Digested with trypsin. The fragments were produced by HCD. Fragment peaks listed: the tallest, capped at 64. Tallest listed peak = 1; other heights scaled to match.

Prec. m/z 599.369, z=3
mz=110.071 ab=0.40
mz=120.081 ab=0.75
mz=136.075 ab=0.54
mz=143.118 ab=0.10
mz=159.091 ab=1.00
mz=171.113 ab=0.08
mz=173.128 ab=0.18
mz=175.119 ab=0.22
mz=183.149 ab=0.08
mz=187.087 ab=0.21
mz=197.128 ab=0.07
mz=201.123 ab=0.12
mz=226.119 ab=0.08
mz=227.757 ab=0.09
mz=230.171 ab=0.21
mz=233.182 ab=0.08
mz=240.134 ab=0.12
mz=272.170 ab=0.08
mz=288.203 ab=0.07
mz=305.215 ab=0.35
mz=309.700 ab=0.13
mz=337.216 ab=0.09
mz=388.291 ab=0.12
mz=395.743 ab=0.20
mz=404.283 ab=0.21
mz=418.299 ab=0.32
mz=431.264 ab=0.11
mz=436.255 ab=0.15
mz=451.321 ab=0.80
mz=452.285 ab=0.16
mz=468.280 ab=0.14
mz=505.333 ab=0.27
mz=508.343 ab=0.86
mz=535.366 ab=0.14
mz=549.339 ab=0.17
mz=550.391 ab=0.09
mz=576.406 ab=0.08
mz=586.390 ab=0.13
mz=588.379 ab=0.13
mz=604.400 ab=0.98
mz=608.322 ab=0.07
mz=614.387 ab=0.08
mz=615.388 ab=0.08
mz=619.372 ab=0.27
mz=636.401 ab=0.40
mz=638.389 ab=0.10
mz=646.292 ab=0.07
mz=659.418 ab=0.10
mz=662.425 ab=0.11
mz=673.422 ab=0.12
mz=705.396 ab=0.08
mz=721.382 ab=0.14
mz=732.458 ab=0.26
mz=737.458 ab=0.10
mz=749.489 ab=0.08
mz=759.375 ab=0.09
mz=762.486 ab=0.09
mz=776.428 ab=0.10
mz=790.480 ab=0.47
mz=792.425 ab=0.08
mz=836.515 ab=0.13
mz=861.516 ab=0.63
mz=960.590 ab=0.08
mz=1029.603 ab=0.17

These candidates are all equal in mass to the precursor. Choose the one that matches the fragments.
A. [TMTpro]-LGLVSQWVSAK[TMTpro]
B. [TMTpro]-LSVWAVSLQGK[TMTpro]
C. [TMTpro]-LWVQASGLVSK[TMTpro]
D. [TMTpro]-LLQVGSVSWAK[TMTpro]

Answer: B
Tally of matched b and y ions: 2 for A, 11 for B, 2 for C and 2 for D.

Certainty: 0.99
Explained peaks: immonium W (159.091) | b3 (604.400) | y2 (508.343) | y1 (451.321) | b5 (861.516) | b4 (790.480) | y3 (636.401) | whole tag (305.215) | b1 (418.299) | y3-NH3 (619.372) | b2 (505.333) | y4-NH3 (732.458) | int. SL-CO (173.128) | b7-H2O (1029.603) | y5 (836.515) | b3-H2O (586.390) | int. SL (201.123) | y9+++ (431.264) | int. AV-CO (143.118) | a4 (762.486) | int. AV (171.113) | a3 (576.406) | y4 (749.489) | b6 (960.590)